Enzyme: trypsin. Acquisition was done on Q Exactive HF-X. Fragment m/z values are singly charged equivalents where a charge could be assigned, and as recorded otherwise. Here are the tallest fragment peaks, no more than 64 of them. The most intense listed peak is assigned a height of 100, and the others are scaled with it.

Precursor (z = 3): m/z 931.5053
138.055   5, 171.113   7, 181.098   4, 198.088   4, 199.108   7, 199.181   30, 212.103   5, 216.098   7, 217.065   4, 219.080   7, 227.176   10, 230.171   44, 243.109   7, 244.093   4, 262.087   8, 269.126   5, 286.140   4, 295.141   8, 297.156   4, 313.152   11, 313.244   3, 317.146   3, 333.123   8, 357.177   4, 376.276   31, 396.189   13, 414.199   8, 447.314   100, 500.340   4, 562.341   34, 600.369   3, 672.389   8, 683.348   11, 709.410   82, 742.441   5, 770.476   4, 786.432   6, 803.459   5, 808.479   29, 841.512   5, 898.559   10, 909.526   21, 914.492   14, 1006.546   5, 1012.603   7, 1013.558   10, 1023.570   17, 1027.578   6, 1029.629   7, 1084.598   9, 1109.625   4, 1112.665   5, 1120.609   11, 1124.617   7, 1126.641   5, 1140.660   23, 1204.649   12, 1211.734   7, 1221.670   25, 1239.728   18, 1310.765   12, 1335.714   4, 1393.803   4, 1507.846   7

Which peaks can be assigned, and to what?
- internal IG, 171.113
- internal PT-H2O, 181.098
- internal TN-H2O, 198.088
- internal PT, 199.108
- a2, 199.181
- internal NP, 212.103
- internal TN, 216.098
- internal AM[Oxidation], 219.080
- b2, 227.176
- tag ion, 230.171
- internal NQ, 243.109
- internal GDA, 244.093
- internal M[Oxidation]N, 262.087
- internal IGD, 286.140
- internal NPT-H2O, 295.141
- internal NPT, 313.152
- internal TNT, 317.146
- internal AM[Oxidation]N, 333.123
- internal IGDA, 357.177
- y1, 376.276
- internal PTNT, 414.199
- y2, 447.314
- internal AAK[TMT6plex], 500.340
- y3, 562.341
- internal K[TMT6plex]NQ, 600.369
- y4, 709.410
- b13^2, 786.432
- y5, 808.479
- b7, 898.559
- y6, 909.526
- y7-NH3, 1006.546
- b8, 1012.603
- y7, 1023.570
- a9, 1112.665
- y8, 1124.617
- b9, 1140.660
- y9-NH3, 1204.649
- a10, 1211.734
- y9, 1221.670
- b10, 1239.728
- b11, 1310.765
- y10, 1335.714
- b12-CH4SO, 1393.803
- b13-CH4SO, 1507.846

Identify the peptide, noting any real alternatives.
LIGDAAK[TMT6plex]NQVAM[Oxidation]NPTNTVFDAK[TMT6plex] (high)

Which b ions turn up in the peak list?
b2, b7, b8, b9, b10, b11 and b13.

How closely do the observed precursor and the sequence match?
The mass error is -0.1 ppm, as the calculated m/z is 931.5054.